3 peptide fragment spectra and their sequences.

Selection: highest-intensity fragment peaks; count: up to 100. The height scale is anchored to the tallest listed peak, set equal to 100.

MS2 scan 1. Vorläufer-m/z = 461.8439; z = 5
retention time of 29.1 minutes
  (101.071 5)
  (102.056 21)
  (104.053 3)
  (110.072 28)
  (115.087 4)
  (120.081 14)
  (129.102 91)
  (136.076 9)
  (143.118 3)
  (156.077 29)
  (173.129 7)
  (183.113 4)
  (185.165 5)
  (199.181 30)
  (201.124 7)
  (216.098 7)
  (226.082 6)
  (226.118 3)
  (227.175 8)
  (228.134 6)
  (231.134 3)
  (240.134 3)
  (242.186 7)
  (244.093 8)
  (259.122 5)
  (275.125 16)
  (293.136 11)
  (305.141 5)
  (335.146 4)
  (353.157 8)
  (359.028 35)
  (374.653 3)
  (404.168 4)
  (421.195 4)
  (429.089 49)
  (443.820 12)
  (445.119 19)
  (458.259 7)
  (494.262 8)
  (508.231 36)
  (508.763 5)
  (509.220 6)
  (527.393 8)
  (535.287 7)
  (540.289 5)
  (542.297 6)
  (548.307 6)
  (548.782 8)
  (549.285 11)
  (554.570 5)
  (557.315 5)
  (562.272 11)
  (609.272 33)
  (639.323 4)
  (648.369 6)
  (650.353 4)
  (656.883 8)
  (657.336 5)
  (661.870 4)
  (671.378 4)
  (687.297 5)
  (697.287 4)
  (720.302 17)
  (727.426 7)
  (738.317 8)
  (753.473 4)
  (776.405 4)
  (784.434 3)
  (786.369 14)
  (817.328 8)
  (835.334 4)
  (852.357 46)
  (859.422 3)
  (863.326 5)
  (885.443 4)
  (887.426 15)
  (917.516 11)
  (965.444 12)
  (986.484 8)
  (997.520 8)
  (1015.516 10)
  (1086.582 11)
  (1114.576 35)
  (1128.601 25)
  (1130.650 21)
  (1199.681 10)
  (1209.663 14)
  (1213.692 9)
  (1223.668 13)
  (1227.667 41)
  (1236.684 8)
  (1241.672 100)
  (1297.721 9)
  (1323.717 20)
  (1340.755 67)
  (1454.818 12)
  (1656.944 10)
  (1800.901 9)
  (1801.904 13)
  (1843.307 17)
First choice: LIKTVETRDGQVINETSQHH
Est. probability: 99%
Elemental formula: C97H161N31O34
Cleavages seen: 11 of 19
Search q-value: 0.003
Observed mass: 2304.183 Da
Peak identities: b11 = 1241.672 | b12 = 1340.755 | y7 = 852.357 | y4 = 508.231 | y5 = 609.272 | a2 = 199.181 | y1 = 156.077 | H immonium = 110.072 | E immonium = 102.056 | b12-NH3 = 1323.717 | y6-H2O = 720.302 | y2-H2O = 275.125 | b11-H2O = 1223.668 | y8 = 965.444 | y2 = 293.136 | a11 = 1213.692 | y6 = 738.317 | b2 = 227.175 | int(SQH) = 353.157 | b13(2+) = 727.426 | int(KTVE) = 458.259 | b10-H2O(2+) = 548.307 | b10(2+) = 557.315 | y5(2+) = 305.141 | Q immonium = 101.071 | y3 = 421.195 | b12-H2O(2+) = 661.870 | y7-NH3 = 835.334 | int(SQH-H2O) = 335.146 | y3-NH3 = 404.168 | b14(2+) = 784.434

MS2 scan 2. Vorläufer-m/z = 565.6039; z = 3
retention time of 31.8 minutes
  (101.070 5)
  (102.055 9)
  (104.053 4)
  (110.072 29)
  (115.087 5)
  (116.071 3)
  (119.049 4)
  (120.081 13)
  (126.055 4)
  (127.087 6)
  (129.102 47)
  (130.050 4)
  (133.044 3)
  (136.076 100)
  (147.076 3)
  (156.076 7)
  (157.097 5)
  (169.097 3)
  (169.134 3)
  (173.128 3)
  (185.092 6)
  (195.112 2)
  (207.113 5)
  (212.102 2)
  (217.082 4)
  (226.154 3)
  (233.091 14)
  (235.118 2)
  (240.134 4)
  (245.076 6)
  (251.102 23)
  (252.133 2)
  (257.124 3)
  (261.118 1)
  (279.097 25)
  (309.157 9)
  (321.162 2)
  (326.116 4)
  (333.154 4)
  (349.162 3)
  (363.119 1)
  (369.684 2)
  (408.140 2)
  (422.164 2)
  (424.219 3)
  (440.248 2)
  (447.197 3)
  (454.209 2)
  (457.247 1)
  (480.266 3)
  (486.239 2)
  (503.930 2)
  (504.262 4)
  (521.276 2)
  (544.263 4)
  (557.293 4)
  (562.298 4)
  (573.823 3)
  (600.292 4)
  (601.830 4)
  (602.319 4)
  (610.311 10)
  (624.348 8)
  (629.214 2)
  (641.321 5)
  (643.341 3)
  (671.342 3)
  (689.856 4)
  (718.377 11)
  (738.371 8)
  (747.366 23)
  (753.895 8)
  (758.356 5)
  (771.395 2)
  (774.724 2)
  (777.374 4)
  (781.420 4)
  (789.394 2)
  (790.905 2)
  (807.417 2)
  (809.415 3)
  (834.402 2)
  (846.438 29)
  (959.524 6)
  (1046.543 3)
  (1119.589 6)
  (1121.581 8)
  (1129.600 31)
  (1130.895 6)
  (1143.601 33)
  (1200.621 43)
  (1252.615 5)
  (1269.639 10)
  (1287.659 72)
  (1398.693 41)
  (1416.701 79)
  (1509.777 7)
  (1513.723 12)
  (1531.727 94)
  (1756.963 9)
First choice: YDESGPSIVHRKC(+57.02)F
Est. probability: 99%
Elemental formula: C74H111N21O23S
Cleavages seen: 12 of 13
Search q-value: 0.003
Observed mass: 1693.790 Da
Peak identities: Y immonium = 136.076 | y13 = 1531.727 | y12 = 1416.701 | y11 = 1287.659 | y10 = 1200.621 | y12-H2O = 1398.693 | y9 = 1143.601 | H immonium = 110.072 | y6 = 846.438 | b2 = 279.097 | a2 = 251.102 | y5 = 747.366 | F immonium = 120.081 | y13-H2O = 1513.723 | y4 = 610.311 | y11-H2O = 1269.639 | E immonium = 102.055 | y7 = 959.524 | int(PS) = 185.092 | int(DE) = 245.076 | int(PS-CO) = 157.097 | int(ES) = 217.082 | y2 = 326.116 | C(cam) immonium = 133.044 | y8 = 1046.543 | y7(2+) = 480.266 | b3 = 408.140 | y3 = 454.209

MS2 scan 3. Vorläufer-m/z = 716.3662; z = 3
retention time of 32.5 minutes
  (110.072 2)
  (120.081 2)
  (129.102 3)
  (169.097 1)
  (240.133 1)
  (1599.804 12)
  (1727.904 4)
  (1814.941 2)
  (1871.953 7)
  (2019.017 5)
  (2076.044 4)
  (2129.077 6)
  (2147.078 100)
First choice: AGFGSKGSSSSVTSRVYQVSR
Est. probability: 90%
Elemental formula: C90H147N29O32
Cleavages seen: 6 of 20
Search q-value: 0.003
Observed mass: 2146.077 Da
Peak identities: prec = 2147.078 | y15 = 1599.804 | y18 = 1871.953 | y19 = 2019.017 | y16 = 1727.904 | y20 = 2076.044 | F immonium = 120.081 | y17 = 1814.941

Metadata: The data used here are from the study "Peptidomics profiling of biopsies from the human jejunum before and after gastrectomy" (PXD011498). Organism of origin: Homo sapiens. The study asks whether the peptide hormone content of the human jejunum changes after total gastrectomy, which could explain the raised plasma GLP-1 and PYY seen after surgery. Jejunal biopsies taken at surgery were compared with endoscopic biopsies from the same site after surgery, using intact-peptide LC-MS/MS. Biopsies were homogenised in 6 M guanidine HCl, proteins were precipitated with 80% acetonitrile, and peptides were cleaned by HLB micro-elution SPE, then reduced and alkylated. Nano/normal-flow LC-MS/MS ran on a Q Exactive Plus with data-dependent acquisition; peptides were identified in Peaks. Recorded for this sample: material: jejunum biopsy tissue; extract: peptides, guanidine HCl homogenate, acetonitrile precipitation, HLB solid phase extraction, reduced and alkylated. Protease treatment was omitted before the peptides were measured.